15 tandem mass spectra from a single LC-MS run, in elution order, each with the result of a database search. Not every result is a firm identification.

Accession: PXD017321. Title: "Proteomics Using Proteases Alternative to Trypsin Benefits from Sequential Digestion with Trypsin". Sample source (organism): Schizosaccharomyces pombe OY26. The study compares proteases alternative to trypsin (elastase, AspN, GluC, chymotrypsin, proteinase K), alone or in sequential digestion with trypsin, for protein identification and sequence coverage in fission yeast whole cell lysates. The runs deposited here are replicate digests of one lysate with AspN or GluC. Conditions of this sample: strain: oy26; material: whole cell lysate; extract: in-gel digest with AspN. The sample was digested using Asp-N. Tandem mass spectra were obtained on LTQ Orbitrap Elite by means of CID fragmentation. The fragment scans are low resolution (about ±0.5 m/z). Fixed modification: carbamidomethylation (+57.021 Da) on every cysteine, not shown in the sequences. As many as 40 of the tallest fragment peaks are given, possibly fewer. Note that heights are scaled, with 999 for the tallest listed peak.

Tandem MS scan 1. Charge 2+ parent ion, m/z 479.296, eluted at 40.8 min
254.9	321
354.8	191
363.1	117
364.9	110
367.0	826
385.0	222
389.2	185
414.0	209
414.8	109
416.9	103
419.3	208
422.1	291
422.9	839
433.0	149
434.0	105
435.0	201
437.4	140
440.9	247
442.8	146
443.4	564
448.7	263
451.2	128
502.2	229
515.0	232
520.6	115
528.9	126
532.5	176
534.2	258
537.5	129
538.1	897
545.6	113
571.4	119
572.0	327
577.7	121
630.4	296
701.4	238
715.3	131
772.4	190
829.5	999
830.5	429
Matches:
#1 KGAAQLRTL (prob. 0.99)
Species: Schizosaccharomyces pombe
Assignments: y3 at 389.2, y4 at 502.2, y5 at 630.4, y6 at 701.4, y7 at 772.4, y8 at 829.5, y8 isotope at 830.5

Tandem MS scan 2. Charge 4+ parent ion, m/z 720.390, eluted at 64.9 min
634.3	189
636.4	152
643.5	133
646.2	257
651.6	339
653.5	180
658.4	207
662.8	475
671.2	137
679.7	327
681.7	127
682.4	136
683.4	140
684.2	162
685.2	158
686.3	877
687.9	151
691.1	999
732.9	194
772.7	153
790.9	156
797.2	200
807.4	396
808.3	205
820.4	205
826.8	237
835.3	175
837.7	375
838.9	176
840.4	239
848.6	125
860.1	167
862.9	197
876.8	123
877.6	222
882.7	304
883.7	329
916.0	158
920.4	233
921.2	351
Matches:
#1 DGKYDLDIKAAKPKPENKLTYQQLT via the M+1 peak (prob. 0.90)
Species: Schizosaccharomyces pombe
Assignments: y18+++ at 691.1, b14++ at 772.7, b7 at 807.4, b7 isotope at 808.3, b23+++ at 882.7, b8 at 920.4

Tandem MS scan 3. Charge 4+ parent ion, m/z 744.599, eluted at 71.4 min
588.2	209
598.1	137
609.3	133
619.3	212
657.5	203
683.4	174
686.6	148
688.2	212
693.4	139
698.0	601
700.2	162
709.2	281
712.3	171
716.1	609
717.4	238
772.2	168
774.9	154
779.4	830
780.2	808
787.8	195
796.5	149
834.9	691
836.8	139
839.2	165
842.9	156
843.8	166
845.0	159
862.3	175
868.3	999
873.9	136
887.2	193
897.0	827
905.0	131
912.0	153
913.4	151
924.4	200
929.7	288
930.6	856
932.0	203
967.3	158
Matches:
#1 DAGETYFEKAAPHPFVYSEDTAKKSEG via the M+1 peak (prob. 0.90)
Species: Schizosaccharomyces pombe
Assignments: y6 at 619.3, y14++ at 779.4, y23+++ at 868.3, b8 at 913.4, y17++ at 932.0, y18++ or b26+++ at 967.3

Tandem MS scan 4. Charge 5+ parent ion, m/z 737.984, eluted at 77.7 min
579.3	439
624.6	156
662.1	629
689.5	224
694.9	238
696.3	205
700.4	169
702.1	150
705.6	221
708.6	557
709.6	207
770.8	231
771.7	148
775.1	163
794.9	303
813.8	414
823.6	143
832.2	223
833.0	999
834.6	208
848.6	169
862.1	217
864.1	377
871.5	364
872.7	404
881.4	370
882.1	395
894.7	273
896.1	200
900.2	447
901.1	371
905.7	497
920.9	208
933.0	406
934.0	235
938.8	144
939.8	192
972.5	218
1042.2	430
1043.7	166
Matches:
#1 DKHEVRFELRSSAAIREGDIQGFATYEKRLY via the M+1 peak (prob. 0.90)
Species: Schizosaccharomyces pombe
Assignments: y4 at 579.3, y10++ at 624.6, b18+++ at 694.9, y5 at 708.6, y5 isotope at 709.6, b21+++ or b14++ at 813.8, y6 at 871.5, b16-H2O++ at 939.8, y7 at 972.5, y8 at 1043.7

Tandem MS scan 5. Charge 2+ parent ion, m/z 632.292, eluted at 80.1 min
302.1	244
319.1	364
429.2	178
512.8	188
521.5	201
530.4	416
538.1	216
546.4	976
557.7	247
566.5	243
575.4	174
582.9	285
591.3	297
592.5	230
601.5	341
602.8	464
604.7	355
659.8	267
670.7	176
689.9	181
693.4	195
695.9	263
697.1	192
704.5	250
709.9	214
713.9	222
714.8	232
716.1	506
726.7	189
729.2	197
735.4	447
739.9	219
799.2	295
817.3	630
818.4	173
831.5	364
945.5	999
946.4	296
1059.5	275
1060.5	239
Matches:
#1 DGPYN(deam)RIQNW (prob. 0.98)
Species: Schizosaccharomyces pombe
Assignments: y2-NH3 at 302.1, y2 at 319.1, y3-H2O at 429.2, b9++ at 530.4, y8++ at 546.4, b7 at 817.3, b7 isotope at 818.4, y6 at 831.5, b8 at 945.5, b8 isotope at 946.4, b9 at 1059.5

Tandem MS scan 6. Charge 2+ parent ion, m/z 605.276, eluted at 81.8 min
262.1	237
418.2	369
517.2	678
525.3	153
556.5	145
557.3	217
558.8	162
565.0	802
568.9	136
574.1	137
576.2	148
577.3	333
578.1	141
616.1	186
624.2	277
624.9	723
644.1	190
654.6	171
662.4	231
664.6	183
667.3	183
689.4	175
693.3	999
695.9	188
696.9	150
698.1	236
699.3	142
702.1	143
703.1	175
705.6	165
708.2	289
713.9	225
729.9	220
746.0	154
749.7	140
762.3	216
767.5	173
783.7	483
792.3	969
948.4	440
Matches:
#1 DAPM(ox)YVVGVNE (prob. 0.90)
Species: Schizosaccharomyces pombe
Assignments: y2 at 262.1, y4 at 418.2, y5 at 517.2, b5-H2O at 576.2, b6 at 693.3, b7 at 792.3, b9 at 948.4

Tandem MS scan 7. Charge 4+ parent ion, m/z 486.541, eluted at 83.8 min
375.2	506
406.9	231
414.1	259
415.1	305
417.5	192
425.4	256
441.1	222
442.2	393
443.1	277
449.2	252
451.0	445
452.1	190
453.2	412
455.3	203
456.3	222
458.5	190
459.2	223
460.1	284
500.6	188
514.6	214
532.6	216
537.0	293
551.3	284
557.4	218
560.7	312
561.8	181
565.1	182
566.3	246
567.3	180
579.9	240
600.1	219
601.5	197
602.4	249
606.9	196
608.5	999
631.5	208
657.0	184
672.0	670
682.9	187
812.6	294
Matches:
#1 FIRITPDKENKILSIR (prob. 0.90)
Species: Schizosaccharomyces pombe
Assignments: y3 at 375.2, b9++ or y9++ at 551.3, y5 at 601.5, y10++ at 608.5, b5 at 631.5, y11++ at 657.0, b11++ at 672.0

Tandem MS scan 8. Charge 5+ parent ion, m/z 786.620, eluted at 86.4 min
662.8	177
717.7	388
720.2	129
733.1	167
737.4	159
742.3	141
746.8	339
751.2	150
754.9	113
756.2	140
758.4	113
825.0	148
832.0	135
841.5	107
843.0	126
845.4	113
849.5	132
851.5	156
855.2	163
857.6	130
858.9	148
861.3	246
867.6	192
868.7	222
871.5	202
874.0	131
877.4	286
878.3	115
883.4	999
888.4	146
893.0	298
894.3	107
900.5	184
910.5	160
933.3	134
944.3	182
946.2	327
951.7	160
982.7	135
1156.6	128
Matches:
#1 DFVKFTEVKGMPGLNDGTPRKVEVKGPYTFSIGSVK via the M+1 peak (prob. 0.60)
Assignments: y20+++ at 717.7, y7 at 737.4, b7-H2O or b23+++ at 849.5, b7 at 867.6

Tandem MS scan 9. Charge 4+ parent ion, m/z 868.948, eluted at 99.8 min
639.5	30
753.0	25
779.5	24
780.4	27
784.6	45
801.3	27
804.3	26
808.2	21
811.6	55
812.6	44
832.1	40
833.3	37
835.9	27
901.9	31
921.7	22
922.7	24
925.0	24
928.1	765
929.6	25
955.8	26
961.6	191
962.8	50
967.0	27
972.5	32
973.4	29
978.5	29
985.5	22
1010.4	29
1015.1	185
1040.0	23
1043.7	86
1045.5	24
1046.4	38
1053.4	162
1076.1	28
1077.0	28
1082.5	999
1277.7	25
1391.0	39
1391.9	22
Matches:
#1 DISDCTPGSLEALHQKLESLPCKINTRLLY via the M+1 peak (prob. 0.60)
Assignments: y6 at 779.5, y25+++ at 961.6, b10 at 1046.4, y10 at 1277.7

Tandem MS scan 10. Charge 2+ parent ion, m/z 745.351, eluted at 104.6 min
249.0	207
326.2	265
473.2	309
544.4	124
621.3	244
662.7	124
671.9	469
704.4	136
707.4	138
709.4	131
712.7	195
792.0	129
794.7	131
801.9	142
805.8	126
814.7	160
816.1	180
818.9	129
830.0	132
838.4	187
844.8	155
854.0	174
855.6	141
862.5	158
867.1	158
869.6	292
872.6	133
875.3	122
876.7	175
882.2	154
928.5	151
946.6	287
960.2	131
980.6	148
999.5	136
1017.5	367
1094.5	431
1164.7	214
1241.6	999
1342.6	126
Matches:
#1 (+26)-DALFAGEHINFTE (prob. 0.85)
Species: Schizosaccharomyces pombe
Assignments: y2 at 249.0, b3 at 326.2, b4 at 473.2, b5 at 544.4, b11++ at 621.3, b12++ at 671.9, y8-H2O at 928.5, b9 at 980.6, y9-H2O at 999.5, y9 at 1017.5, b10 at 1094.5, b11 at 1241.6, b12 at 1342.6

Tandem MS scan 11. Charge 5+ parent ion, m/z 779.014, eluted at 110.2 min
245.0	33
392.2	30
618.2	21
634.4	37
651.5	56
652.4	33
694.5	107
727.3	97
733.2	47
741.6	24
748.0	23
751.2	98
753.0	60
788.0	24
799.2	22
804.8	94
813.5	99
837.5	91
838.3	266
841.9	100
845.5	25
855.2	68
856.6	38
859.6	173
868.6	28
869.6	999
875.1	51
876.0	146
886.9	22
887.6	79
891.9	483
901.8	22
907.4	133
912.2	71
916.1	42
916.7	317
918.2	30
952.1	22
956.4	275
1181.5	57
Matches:
#1 DLVEALELRNLLTCAVQTANAALNRKESRGAHARE via the M+1 peak (prob. 0.55)
Assignments: y18+++ at 651.5, y19+++ at 694.5, y20+++ at 727.3, y21+++ at 751.2, b15++ at 856.6, y24-H2O+++ at 869.6, y25-H2O+++ at 907.4

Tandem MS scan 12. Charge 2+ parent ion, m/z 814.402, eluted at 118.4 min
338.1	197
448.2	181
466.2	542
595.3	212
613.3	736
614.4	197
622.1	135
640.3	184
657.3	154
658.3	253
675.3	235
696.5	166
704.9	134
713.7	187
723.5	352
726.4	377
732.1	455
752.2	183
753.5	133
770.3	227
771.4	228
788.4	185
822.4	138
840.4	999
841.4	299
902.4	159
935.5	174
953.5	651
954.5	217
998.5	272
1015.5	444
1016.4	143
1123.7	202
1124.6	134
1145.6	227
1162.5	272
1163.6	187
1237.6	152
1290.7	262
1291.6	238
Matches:
#1 DSSTNGLINLFKN(deam)GF (prob. 0.90)
Species: Schizosaccharomyces pombe
Assignments: y3 at 338.1, y4-H2O at 448.2, y4 at 466.2, y5-H2O at 595.3, y5 at 613.3, y5 isotope at 614.4, b7-H2O at 657.3, b7-NH3 at 658.3, b7 at 675.3, y6 at 726.4, b14++ at 732.1, b8-H2O at 770.3, b8-NH3 at 771.4, b8 at 788.4, y7-H2O at 822.4, y7 at 840.4, y7 isotope at 841.4, b9 at 902.4, y8-H2O at 935.5, y8 at 953.5, y8 isotope at 954.5, b10-NH3 at 998.5, b10 at 1015.5, b10 isotope at 1016.4, y10 at 1123.7, y10 isotope at 1124.6, b11-NH3 at 1145.6, b11 at 1162.5, b11 isotope at 1163.6, y11 at 1237.6, b12 at 1290.7, b12 isotope at 1291.6

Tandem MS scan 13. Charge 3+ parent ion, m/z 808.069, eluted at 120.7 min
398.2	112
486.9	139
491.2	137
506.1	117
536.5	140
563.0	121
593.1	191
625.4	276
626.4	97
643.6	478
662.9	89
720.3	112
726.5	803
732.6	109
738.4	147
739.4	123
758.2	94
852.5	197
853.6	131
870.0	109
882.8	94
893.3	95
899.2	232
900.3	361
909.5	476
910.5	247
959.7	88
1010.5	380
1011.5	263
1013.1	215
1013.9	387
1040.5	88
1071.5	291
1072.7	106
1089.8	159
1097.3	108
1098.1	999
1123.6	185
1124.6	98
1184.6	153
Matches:
#1 DIPN(deam)GSVLENCVITGNLNILEH (prob. 0.75)
#2 DIPNGSVLEN(deam)CVITGNLNILEH (prob. 0.05)
Assignments, assuming the first: y3 at 398.2, y9++ at 506.1, y5 at 625.4, y5 isotope at 626.4, y6 at 738.4, y7 at 852.5, y7 isotope at 853.6, y15++ at 870.0, y8 at 909.5, y8 isotope at 910.5, y9 at 1010.5, y9 isotope at 1011.5, b19++ at 1013.1, b10 at 1040.5, y10 at 1123.6, y10 isotope at 1124.6

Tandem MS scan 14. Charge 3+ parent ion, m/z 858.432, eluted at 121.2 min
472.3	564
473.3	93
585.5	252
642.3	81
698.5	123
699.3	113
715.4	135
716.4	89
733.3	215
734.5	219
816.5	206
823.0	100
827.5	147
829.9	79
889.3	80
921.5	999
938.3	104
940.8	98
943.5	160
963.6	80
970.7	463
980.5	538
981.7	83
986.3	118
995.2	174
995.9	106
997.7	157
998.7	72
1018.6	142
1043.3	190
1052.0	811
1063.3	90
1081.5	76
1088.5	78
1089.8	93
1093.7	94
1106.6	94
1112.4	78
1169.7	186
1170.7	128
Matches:
#1 DLCQSEPIYANLN(deam)GGLELLPDLK (prob. 0.95)
Species: Schizosaccharomyces pombe
Assignments: y4 at 472.3, y4 isotope at 473.3, y5 or y11++ at 585.5, y12++ at 642.3, y6 at 698.5, b6-H2O at 715.4, b6 at 733.3, y14++ at 734.5, y7 at 827.5, y17++ at 921.5, b17++ at 938.3, b8 at 943.5, b18++ at 995.2, y9 at 997.7, y9 isotope at 998.7, b9-H2O at 1088.5, b9 at 1106.6, y11 at 1169.7, y11 isotope at 1170.7

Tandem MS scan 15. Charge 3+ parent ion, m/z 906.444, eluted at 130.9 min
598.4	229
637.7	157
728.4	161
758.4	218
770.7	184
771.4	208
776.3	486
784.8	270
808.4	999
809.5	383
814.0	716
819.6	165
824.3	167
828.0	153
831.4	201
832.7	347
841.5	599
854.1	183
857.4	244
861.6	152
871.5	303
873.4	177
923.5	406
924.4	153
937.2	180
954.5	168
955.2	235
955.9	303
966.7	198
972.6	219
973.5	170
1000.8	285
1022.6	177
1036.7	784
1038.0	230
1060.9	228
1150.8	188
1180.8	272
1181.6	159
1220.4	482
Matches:
#1 DAN(deam)GNSNQRAFNMFILDPIYRIF (prob. 0.30)
#2 DANGN(deam)SNQRAFNMFILDPIYRIF (prob. 0.20)
#3 DANGNSN(deam)QRAFNMFILDPIYRIF (prob. 0.20)
#4 DANGNSNQ(deam)RAFNMFILDPIYRIF (prob. 0.05)
Assignments, assuming the first: y4 at 598.4, y12++ at 771.4, b14++ at 784.8, y6 at 808.4, y6 isotope at 809.5, b21+++ at 814.0, b15++ at 841.5, y7 at 923.5, y7 isotope at 924.4, b17++ at 955.9, y16++ at 1022.6, y8 at 1036.7, b19++ at 1060.9, b21++ at 1220.4